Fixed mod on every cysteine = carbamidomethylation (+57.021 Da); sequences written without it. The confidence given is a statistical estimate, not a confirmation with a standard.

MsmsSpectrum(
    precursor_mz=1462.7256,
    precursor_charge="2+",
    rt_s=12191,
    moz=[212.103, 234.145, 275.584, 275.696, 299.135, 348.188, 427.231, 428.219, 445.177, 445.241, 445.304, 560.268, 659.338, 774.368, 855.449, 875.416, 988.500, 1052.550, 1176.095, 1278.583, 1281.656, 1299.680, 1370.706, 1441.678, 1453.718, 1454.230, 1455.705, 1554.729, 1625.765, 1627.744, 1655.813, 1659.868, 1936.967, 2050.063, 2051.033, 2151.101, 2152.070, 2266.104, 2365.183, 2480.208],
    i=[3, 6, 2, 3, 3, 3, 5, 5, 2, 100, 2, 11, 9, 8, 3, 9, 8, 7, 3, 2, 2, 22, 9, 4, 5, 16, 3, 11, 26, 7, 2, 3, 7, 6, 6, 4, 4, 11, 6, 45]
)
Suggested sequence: IAFGGEMDEATRYLAPTILTDVDPNSK
Probability correct: 0.90
PTMs: none; Calculated mass: 2923.4273 Da; Mass error: +3.2 ppm; Share of listed intensity explained: 83%; Bond coverage: 12 of 26; Observed mass: 2923.437 Da; Order taken from the database: I1-D8, E9-R12, Y13-L14, P16-I18, S26-K27
Marked peaks:
y4+: 445.24
b23+: 2480.21
b15+: 1625.77
y12+: 1299.68
y5+: 560.27
b21+: 2266.10
b14+: 1554.73
y6+: 659.34
y13+: 1370.71
y8+: 875.42
y7+: 774.37
y9+: 988.50
b18+: 1936.97
y19++: 1052.55
y2+: 234.15
b22+: 2365.18
y4-H2O+: 427.23
parent-H2O++: 1453.72
y4-NH3+: 428.22
b20+: 2151.10
int(PNS): 299.14
y3+: 348.19
int(PN): 212.10
b12+: 1278.58

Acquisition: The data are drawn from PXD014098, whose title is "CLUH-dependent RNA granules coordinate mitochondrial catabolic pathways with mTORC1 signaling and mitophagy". organism=Mus musculus. Recorded for this sample: material: primary hepatocytes; genotype: liver-specific Cluh knockout. Proteins were subjected to digestion with trypsin. The measurements used Q Exactive as the mass spectrometer and HCD for fragmentation.